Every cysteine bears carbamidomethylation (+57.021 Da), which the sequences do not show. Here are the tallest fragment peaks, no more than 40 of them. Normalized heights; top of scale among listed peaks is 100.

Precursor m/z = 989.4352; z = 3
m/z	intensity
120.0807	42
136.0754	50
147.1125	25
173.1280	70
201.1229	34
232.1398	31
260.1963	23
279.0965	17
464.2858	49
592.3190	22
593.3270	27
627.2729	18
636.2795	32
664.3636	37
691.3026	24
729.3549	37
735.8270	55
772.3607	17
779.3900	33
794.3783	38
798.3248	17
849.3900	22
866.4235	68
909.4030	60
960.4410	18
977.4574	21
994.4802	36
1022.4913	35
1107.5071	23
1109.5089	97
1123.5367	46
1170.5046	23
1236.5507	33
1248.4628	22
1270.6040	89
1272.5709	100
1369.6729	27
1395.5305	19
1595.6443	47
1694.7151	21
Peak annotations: y1 = 147.1125, y2 = 260.1963, y4 = 464.2858, y5 = 593.3270, y6 = 664.3636, y7 = 779.3900, y8 = 866.4235, y9 = 994.4802, y10 = 1109.5089, y11 = 1272.5709, b2 = 201.1229, b7 = 772.3607, b9 = 960.4410, b10 = 1107.5071, b11 = 1236.5507, b14 = 1595.6443, b14^2+ = 798.3248, b15 = 1694.7151, y8-NH3 = 849.3900, y9-NH3 = 977.4574, a2 = 173.1280, int. YD = 279.0965, immonium F = 120.0807, immonium Y = 136.0754
Putative IDs:
#1 SLFSEAHSTFEEDDVYDQSDAEGFIK [99%]
Mods: none | Formula: C130H184N30O50 | Intensity explained: 62% | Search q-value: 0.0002 | Precursor neutral mass: 2965.284 Da | Residues whose order the peaks leave open: S1-L2, F3-H7, S8-T9, E12-D14, G23-F24

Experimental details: Experimental condition: organism: microbial mat metagenome (Epsilon- and Gammaproteobacteria); material: filamentous microbial biofilm; setting: shallow-water marine gas vent, about 3 m depth; extract: total protein, Laemmli buffer and urea, in-gel trypsin digest; method: label-free nanoLC-MS/MS, C18, Q Exactive HF, data-dependent acquisition. The sample was digested using trypsin.